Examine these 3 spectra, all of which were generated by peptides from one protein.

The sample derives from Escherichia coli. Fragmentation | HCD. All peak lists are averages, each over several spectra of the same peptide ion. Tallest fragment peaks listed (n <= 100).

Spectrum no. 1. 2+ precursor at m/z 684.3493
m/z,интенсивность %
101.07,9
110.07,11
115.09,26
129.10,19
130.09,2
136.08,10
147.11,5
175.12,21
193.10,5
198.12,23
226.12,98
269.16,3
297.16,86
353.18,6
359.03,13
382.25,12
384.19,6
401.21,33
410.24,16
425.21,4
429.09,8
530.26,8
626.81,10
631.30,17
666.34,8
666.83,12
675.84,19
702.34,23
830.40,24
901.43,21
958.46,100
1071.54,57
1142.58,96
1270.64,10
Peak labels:
ion	m/z
Q immonium	101.07
y1	175.12
a2	198.12
b2	226.12
a3	269.16
b3	297.16
a4	382.25
y3-NH3	384.19
y3	401.21
b4	410.24
y4	530.26
y12-H2O(2+)	626.81
y5	631.30
p-NH3(2+)	675.84
y6	702.34
y7	830.40
y8	901.43
y9	958.46
y10	1071.54
y11	1142.58
y12	1270.64
Suggested sequence: PQALGAQATEPER
Confidence in the match: very high

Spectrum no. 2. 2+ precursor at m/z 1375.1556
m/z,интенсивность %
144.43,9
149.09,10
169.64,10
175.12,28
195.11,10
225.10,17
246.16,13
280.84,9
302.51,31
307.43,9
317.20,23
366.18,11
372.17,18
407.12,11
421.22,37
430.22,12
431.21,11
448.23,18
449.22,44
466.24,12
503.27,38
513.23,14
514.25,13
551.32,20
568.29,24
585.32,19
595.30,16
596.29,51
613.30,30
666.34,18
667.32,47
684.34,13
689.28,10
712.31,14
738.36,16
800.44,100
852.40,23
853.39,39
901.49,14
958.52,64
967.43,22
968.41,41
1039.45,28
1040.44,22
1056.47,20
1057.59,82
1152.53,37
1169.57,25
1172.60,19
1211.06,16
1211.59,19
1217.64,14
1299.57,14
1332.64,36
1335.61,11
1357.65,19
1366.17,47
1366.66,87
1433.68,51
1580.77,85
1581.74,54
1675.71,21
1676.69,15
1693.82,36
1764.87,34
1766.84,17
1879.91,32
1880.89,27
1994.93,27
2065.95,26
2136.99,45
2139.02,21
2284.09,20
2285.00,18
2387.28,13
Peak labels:
ion	m/z
y1	175.12
int SH	225.10
y2	246.16
y3	317.20
int SHF	372.17
b4-H2O	448.23
b4-NH3	449.22
b4	466.24
y4	503.27
y5-NH3	585.32
b5-H2O	595.30
b5-NH3	596.29
b5	613.30
b6-H2O	666.34
b6-NH3	667.32
b6	684.34
b7-NH3	738.36
y7	800.44
b8-H2O	852.40
b8-NH3	853.39
y8	901.49
y9	958.52
b9-H2O	967.43
b9-NH3	968.41
b10-NH3	1039.45
b10	1056.47
y10	1057.59
b11-NH3	1152.53
b11	1169.57
y11	1172.60
y22(2+)	1211.06
b12-NH3	1299.57
y12	1332.64
p-H2O(2+)	1366.17
p-NH3(2+)	1366.66
y13	1433.68
y14	1580.77
b15-NH3	1675.71
b15-NH3 M+1	1676.69
y15	1693.82
y16	1764.87
y17	1879.91
y17 M+1	1880.89
y18	1994.93
y19	2065.95
y20	2136.99
y21	2284.09
Suggested sequence: QISHFAADDAIFTC(cam)DVGTPTVWAAR
Confidence in the match: very high

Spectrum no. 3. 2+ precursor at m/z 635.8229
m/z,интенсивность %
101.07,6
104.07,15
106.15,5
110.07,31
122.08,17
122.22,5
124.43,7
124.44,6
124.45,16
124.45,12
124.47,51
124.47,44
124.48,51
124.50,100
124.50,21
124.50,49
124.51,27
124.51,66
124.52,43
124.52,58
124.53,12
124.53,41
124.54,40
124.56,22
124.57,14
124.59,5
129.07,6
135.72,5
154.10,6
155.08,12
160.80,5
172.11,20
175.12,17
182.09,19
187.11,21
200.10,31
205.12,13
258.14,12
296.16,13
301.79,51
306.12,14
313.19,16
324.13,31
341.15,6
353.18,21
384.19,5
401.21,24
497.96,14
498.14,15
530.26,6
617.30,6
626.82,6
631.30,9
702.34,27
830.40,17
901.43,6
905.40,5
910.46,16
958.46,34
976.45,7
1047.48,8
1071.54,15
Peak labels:
ion	m/z
a1	101.07
a2	172.11
y1	175.12
b2-H2O	182.09
b2	200.10
b3-NH3	296.16
b3	313.19
b4-NH3	353.18
y3-NH3	384.19
y3	401.21
y4	530.26
p-H2O(2+)	626.82
y5	631.30
y6	702.34
y7	830.40
y8	901.43
y9	958.46
y10	1071.54
Suggested sequence: QALGAQATEPER
Confidence in the match: very high

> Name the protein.
Pyruvate dehydrogenase [ubiquinone] (poxB, P07003).

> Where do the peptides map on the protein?
QISHFAADDAIFTCDVGTPTVWAAR (365-389), PQALGAQATEPER (413-425), QALGAQATEPER (414-425).

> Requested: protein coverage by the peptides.
They cover 38 of 572 residues (7%).